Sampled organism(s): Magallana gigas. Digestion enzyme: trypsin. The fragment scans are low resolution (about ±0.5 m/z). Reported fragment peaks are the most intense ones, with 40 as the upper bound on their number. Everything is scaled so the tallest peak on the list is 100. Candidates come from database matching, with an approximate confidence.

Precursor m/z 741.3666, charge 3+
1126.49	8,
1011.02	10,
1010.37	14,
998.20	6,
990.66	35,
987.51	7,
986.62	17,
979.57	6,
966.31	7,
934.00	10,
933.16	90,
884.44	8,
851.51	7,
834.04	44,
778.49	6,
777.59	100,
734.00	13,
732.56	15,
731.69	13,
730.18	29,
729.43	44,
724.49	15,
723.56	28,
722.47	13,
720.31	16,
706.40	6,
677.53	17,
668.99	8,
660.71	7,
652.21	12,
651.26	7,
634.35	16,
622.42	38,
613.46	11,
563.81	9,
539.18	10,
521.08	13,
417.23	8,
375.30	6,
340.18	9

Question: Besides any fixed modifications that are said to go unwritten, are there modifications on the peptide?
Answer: Yes. Present: carbamidomethylation on C11.

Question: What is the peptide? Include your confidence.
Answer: QNDPTLSLQVC[Carbamidomethyl]DEPLHSLR
Probability: 99%

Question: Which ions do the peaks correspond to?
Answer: [(340.18, "b3-18"), (375.30, "y3"), (539.18, "b5-17"), (563.81, "y9^2"), (613.46, "y10^2"), (622.42, "y16^3"), (651.26, "b6-18"), (652.21, "b6-17"), (660.71, "y17^3"), (677.53, "y11^2 or b12-18^2"), (722.47, "y6"), (734.00, "y12^2"), (777.59, "y13^2"), (834.04, "y14^2"), (884.44, "y15^2"), (933.16, "y16^2"), (966.31, "y8"), (979.57, "b9-18"), (990.66, "y17^2"), (1126.49, "y9")]